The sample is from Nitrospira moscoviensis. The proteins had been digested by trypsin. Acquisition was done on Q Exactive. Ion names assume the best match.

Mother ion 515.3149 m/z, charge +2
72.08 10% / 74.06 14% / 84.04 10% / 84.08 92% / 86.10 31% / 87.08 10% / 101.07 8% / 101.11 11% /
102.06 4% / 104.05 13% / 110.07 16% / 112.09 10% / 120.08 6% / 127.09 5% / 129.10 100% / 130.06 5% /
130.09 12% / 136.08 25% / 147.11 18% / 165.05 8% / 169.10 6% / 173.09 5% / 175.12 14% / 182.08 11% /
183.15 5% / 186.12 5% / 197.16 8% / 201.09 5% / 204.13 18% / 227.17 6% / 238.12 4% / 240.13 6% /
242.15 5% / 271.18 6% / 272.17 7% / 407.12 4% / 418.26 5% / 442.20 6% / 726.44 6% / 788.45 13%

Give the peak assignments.
y1 +K at 147.11; y2 +G at 204.13; y4 +TL at 418.26; y7 +LQE at 788.45; y1-H2O at 129.10; y1-NH3 at 130.09; y2-H2O at 186.12; a1 at 101.11; immonium T at 74.06; immonium E-H2O at 84.04; immonium K-NH3 at 84.08; immonium L/I at 86.10; immonium Q at 101.07; immonium E at 102.06

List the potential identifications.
{"KLLQETLGK": "high, 99%"}

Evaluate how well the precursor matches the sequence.
By calculation the m/z is 515.3188, which means an error of -7.5 ppm.

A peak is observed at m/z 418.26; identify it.
For m/z 418.26, the assignment is y4: the last 4 residues (TLGK), charge 1+.